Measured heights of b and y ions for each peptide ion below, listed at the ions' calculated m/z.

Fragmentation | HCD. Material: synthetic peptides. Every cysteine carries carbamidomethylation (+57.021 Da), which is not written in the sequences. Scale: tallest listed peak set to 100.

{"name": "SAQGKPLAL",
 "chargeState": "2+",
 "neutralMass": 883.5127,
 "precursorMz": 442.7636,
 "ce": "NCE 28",
 "productMz": [132.102, 159.076, 203.139, 287.135, 316.223, 344.156, 363.729, 377.216, 399.248, 413.276, 472.251, 541.371, 569.304, 598.392, 682.388, 726.451, 753.425, 797.488],
 "intensity": [44, 66, 29, 11, 2, 3, 26, 1, 5, 53, 4, 10, 2, 100, 15, 36, 19, 2],
 "assignment": ["y_1", "b_2", "y_2", "b_3", "y_3", "b_4", "y_7 2+", "b_8 2+", "y_8 2+", "y_4", "b_5", "y_5", "b_6", "y_6", "b_7", "y_7", "b_8", "y_8"]}

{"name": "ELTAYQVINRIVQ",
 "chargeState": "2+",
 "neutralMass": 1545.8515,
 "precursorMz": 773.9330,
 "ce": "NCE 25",
 "productMz": [147.076, 243.134, 246.145, 344.182, 415.219, 515.330, 578.282, 594.822, 629.373, 706.341, 742.457, 805.409, 841.525, 969.584, 1132.647, 1301.721],
 "intensity": [100, 19, 87, 22, 17, 14, 16, 49, 41, 16, 81, 22, 52, 36, 23, 16],
 "assignment": ["y_1", "b_2", "y_2", "b_3", "b_4", "y_4", "b_5", "b_10 2+", "y_5", "b_6", "y_6", "b_7", "y_7", "y_8", "y_9", "b_11"]}

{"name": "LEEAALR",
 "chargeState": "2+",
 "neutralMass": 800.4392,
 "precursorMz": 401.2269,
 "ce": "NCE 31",
 "productMz": [175.119, 243.134, 288.203, 359.240, 430.277, 559.320, 688.362],
 "intensity": [21, 23, 6, 11, 37, 100, 56],
 "assignment": ["y_1", "b_2", "y_2", "y_3", "y_4", "y_5", "y_6"]}

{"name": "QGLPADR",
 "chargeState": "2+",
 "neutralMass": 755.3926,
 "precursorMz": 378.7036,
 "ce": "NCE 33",
 "productMz": [175.119, 186.087, 229.622, 290.146, 299.171, 361.183, 458.236, 571.320, 628.341],
 "intensity": [51, 10, 32, 5, 6, 30, 100, 11, 13],
 "assignment": ["y_1", "b_2", "y_4 2+", "y_2", "b_3", "y_3", "y_4", "y_5", "y_6"]}

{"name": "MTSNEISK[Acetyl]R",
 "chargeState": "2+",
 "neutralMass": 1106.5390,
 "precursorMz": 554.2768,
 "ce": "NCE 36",
 "productMz": [175.119, 233.095, 345.224, 432.257, 545.341, 674.383, 788.426, 875.458, 976.506],
 "intensity": [33, 18, 11, 92, 91, 40, 43, 100, 33],
 "assignment": ["y_1", "b_2", "y_2", "y_3", "y_4", "y_5", "y_6", "y_7", "y_8"]}

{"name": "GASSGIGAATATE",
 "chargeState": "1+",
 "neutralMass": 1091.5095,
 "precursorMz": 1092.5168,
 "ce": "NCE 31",
 "productMz": [360.151, 421.193, 473.235, 601.294, 620.289, 672.331, 773.379, 844.416],
 "intensity": [62, 43, 100, 94, 62, 64, 42, 34],
 "assignment": ["b_5", "y_4", "b_6", "b_8", "y_7", "b_9", "b_10", "b_11"]}